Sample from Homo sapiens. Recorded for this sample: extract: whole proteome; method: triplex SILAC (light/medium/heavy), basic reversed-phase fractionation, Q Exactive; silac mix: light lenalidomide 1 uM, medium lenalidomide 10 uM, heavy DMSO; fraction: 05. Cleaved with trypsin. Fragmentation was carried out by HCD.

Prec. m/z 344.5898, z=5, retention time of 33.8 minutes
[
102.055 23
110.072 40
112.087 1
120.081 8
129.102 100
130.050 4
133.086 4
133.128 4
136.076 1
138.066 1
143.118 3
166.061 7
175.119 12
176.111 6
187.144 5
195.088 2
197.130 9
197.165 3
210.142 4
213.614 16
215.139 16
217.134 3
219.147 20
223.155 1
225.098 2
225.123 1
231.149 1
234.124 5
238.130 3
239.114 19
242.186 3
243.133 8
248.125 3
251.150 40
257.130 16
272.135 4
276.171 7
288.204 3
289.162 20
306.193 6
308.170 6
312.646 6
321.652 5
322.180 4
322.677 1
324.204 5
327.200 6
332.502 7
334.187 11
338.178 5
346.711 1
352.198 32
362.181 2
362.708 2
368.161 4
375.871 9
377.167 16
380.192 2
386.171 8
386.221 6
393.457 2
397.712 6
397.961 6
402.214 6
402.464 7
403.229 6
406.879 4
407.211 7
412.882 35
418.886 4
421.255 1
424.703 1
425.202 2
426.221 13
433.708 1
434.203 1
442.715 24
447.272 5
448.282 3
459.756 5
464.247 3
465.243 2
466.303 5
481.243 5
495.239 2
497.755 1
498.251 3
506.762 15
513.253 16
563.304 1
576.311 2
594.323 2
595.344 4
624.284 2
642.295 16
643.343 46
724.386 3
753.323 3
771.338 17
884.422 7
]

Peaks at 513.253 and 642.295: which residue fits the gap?
The spacing of 129.042 matches glutamate (E), whose residue mass is 129.043.

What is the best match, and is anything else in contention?
IHTLELKLEESHNR (prob. 99%)

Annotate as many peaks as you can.
y1 at 175.119, y2 at 289.162, y3 at 426.221, y3^2+ at 213.614, y4 at 513.253, y4^2+ at 257.130, y5 at 642.295, y5^2+ at 321.652, y6 at 771.338, y6^2+ at 386.171, y7 at 884.422, y7^2+ at 442.715, y8^2+ at 506.762, y8^3+ at 338.178, y9^2+ at 563.304, y9^3+ at 375.871, y10^3+ at 418.886, b2 at 251.150, b3 at 352.198, b5 at 594.323, y2-NH3 at 272.135, y4-H2O at 495.239, y4-H2O^2+ at 248.125, y5-H2O at 624.284, y5-H2O^2+ at 312.646, y6-H2O at 753.323, y6-H2O^2+ at 377.167, y7-H2O^2+ at 433.708, y7-NH3^2+ at 434.203, y8-H2O^2+ at 497.755, y8-NH3^2+ at 498.251, b3-H2O at 334.187, b4-H2O at 447.272, b5-H2O at 576.311, a2 at 223.155, a3 at 324.204, internal-TL-CO at 187.144, internal-TL-H2O at 197.130, internal-TL at 215.139, internal-SH at 225.098, internal-LE-H2O at 225.123, internal-HT at 239.114, internal-LK at 242.186, internal-LE at 243.133, internal-HTLE at 481.243, immonium E at 102.055, immonium H at 110.072, immonium R-NH3 at 112.087

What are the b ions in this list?
b2, b3 and b5.

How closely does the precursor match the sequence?
We calculate m/z 344.5895, so the error is +0.9 ppm.

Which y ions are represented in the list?
y1, y2, y3, y4, y5, y6, y7, y8, y9 and y10.